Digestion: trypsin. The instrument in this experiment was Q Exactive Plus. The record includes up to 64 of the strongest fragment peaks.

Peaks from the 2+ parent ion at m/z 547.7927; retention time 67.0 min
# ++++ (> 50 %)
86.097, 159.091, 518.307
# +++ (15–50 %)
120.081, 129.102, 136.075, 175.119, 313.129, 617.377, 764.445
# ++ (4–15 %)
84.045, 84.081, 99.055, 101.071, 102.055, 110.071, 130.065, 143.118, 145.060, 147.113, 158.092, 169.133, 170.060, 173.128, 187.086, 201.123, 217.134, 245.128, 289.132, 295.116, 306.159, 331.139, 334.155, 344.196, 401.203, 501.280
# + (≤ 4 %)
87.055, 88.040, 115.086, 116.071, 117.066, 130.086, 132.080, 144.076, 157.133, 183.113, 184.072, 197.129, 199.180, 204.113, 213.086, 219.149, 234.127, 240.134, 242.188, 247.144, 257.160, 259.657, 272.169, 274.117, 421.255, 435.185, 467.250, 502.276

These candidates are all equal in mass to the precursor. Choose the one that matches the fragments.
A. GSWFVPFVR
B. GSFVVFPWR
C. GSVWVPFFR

GSWFVPFVR, option A.

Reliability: almost certain, 99%
Peak assignments:
- a2, 117.066
- imm(F), 120.081
- b2, 145.060
- y1-NH3, 158.092
- imm(W), 159.091
- internal VP-CO, 169.133
- y1, 175.119
- internal VP, 197.129
- internal PF-CO, 217.134
- internal FV-CO, 219.149
- internal PF, 245.128
- internal FV, 247.144
- y2-NH3, 257.160
- y4++, 259.657
- internal SW, 274.117
- internal WF-CO, 306.159
- b3-H2O, 313.129
- b3, 331.139
- internal WF, 334.155
- internal FVP, 344.196
- y3, 421.255
- y7-NH3++, 467.250
- y4-NH3, 501.280
- y4, 518.307
- y5, 617.377
- y6, 764.445